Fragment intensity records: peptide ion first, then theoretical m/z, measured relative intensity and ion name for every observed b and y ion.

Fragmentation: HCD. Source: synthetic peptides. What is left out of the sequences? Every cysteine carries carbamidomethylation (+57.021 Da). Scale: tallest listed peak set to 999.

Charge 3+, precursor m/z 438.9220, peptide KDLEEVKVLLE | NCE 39
148.060 | 999 <y1>
244.129 | 140 <b2>
261.145 | 60 <y2>
357.213 | 100 <b3>
471.269 | 70 <b8 2+>
486.256 | 80 <b4>
527.811 | 20 <b9 2+>
601.392 | 20 <y5>
615.298 | 120 <b5>
714.367 | 250 <b6>
842.462 | 90 <b7>

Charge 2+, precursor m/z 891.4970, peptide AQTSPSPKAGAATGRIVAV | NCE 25
200.103 | 200 <b2>
301.151 | 120 <b3>
388.183 | 180 <b4>
572.267 | 90 <b6>
605.867 | 160 <y13 2+>
614.398 | 70 <y6>
649.383 | 30 <y14 2+>
691.363 | 150 <b15 2+>
697.909 | 999 <y15 2+>
715.446 | 90 <y7>
741.425 | 539 <y16 2+>
747.905 | 200 <b16 2+>
786.483 | 110 <y8>
791.949 | 769 <y17 2+>
797.439 | 869 <b17 2+>
832.958 | 460 <b18 2+>
855.979 | 100 <y18 2+>
857.520 | 60 <y9>
868.452 | 170 <b9>
914.542 | 310 <y10>
925.474 | 40 <b10>
985.579 | 320 <y11>
996.511 | 80 <b11>
1067.548 | 40 <b12>
1113.674 | 40 <y12>
1210.727 | 350 <y13>
1297.759 | 90 <y14>
1394.811 | 470 <y15>
1481.844 | 60 <y16>
1582.891 | 90 <y17>

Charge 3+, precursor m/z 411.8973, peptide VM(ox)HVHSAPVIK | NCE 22
147.113 | 330 <y1>
228.663 | 30 <y4 2+>
247.111 | 150 <b2>
260.197 | 80 <y2>
310.652 | 200 <b5 2+>
354.168 | 90 <b6 2+>
376.227 | 170 <y7 2+>
384.170 | 70 <b3>
389.687 | 180 <b7 2+>
425.761 | 110 <y8 2+>
438.213 | 150 <b8 2+>
456.318 | 210 <y4>
483.238 | 60 <b4>
487.747 | 549 <b9 2+>
494.290 | 999 <y9 2+>
527.355 | 60 <y5>
544.289 | 110 <b10 2+>
567.808 | 619 <y10 2+>
614.387 | 260 <y6>
620.297 | 20 <b5>
751.446 | 130 <y7>
778.366 | 80 <b7>
974.488 | 150 <b9>

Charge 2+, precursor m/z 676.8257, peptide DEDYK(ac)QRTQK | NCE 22
147.113 | 110 <y1>
245.077 | 60 <b2>
275.171 | 40 <y2>
360.104 | 110 <b3>
376.219 | 70 <y3>
415.746 | 30 <y6 2+>
497.277 | 709 <y7 2+>
523.167 | 40 <b4>
532.320 | 100 <y4>
554.791 | 539 <y8 2+>
603.773 | 70 <b9 2+>
619.312 | 999 <y9 2+>
660.379 | 170 <y5>
693.273 | 100 <b5>
821.331 | 10 <b6>
830.484 | 120 <y6>
977.432 | 60 <b7>
993.548 | 10 <y7>
1078.480 | 50 <b8>
1108.575 | 50 <y8>
1206.539 | 140 <b9>

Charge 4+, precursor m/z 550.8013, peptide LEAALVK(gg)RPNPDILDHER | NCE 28
175.119 | 60 <y1>
221.114 | 30 <y3 2+>
243.134 | 529 <b2>
314.171 | 130 <b3>
385.208 | 60 <b4>
391.711 | 80 <y6 2+>
441.220 | 140 <y3>
454.569 | 30 <y11 3+>
497.751 | 110 <y8 2+>
535.281 | 110 <y12 3+>
556.247 | 160 <y4>
568.304 | 280 <y13 3+>
605.999 | 480 <y14 3+>
629.678 | 360 <y15 3+>
653.357 | 999 <y16 3+>
669.331 | 170 <y5>
681.350 | 130 <y11 2+>
696.371 | 240 <y17 3+>
709.891 | 30 <b12 2+>
782.416 | 90 <y6>
802.419 | 410 <y12 2+>
851.953 | 350 <y13 2+>
908.495 | 220 <y14 2+>
944.013 | 50 <y15 2+>
994.495 | 50 <y8>

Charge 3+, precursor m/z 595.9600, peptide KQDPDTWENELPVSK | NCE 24
147.113 | 60 <y1>
215.637 | 50 <y4 2+>
234.145 | 200 <y2>
257.161 | 30 <b2>
272.179 | 10 <y5 2+>
292.637 | 10 <b5 2+>
333.213 | 30 <y3>
343.161 | 30 <b6 2+>
372.188 | 240 <b3>
393.721 | 110 <y7 2+>
430.266 | 999 <y4>
436.201 | 160 <b7 2+>
458.243 | 60 <y8 2+>
500.722 | 150 <b8 2+>
543.350 | 490 <y5>
551.282 | 80 <y9 2+>
557.744 | 100 <b9 2+>
584.267 | 250 <b5>
601.806 | 20 <y10 2+>
622.265 | 290 <b10 2+>
672.393 | 280 <y6>
678.807 | 80 <b11 2+>
685.315 | 849 <b6>
707.846 | 50 <y12 2+>
727.333 | 30 <b12 2+>
765.360 | 10 <y13 2+>
776.868 | 20 <b13 2+>
786.436 | 929 <y7>
820.384 | 40 <b14 2+>
871.394 | 559 <b7>
915.478 | 420 <y8>
1000.437 | 220 <b8>
1101.557 | 30 <y9>
1114.480 | 50 <b9>
1243.523 | 70 <b10>
1356.607 | 20 <b11>

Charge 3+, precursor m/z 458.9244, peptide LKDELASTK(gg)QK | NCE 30
147.113 | 549 <y1>
242.186 | 150 <b2>
275.171 | 230 <y2>
300.174 | 60 <b5 2+>
309.682 | 120 <y4 2+>
335.692 | 40 <b6 2+>
353.198 | 140 <y5 2+>
357.213 | 50 <b3>
486.256 | 300 <b4>
517.309 | 569 <y3>
550.801 | 330 <b9 2+>
599.340 | 500 <b5>
614.830 | 80 <b10 2+>
618.357 | 509 <y4>
631.341 | 230 <y10 2+>
670.377 | 250 <b6>
705.389 | 999 <y5>
757.409 | 60 <b7>
776.426 | 330 <y6>

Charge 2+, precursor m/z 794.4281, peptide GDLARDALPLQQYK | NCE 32
147.113 | 234 <y1>
286.140 | 42 <b3>
310.176 | 340 <y2>
406.717 | 42 <b8 2+>
438.235 | 128 <y3>
455.243 | 128 <b9 2+>
511.785 | 42 <b10 2+>
513.278 | 42 <b5>
566.293 | 64 <y4>
575.814 | 42 <b11 2+>
628.305 | 85 <b6>
639.844 | 64 <b12 2+>
679.377 | 42 <y5>
699.342 | 128 <b7>
708.404 | 319 <y12 2+>
721.375 | 21 <b13 2+>
776.430 | 383 <y6>
812.426 | 999 <b8>
909.479 | 42 <b9>
960.551 | 42 <y8>
1022.563 | 340 <b10>
1075.578 | 42 <y9>
1150.621 | 383 <b11>
1278.680 | 234 <b12>
1441.743 | 85 <b13>

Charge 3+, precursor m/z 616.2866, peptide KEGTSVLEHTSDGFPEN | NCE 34
133.061 | 999 <y1>
258.145 | 57 <b2>
262.103 | 100 <y2>
359.156 | 799 <y3>
491.254 | 128 <b9 2+>
503.246 | 14 <b5>
541.777 | 100 <b10 2+>
585.293 | 71 <b11 2+>
602.314 | 86 <b6>
642.807 | 200 <b12 2+>
671.318 | 685 <b13 2+>
715.398 | 71 <b7>
744.852 | 385 <b14 2+>
844.441 | 128 <b8>
857.900 | 43 <b16 2+>
981.500 | 71 <b9>
1082.548 | 29 <b10>
1341.628 | 29 <b13>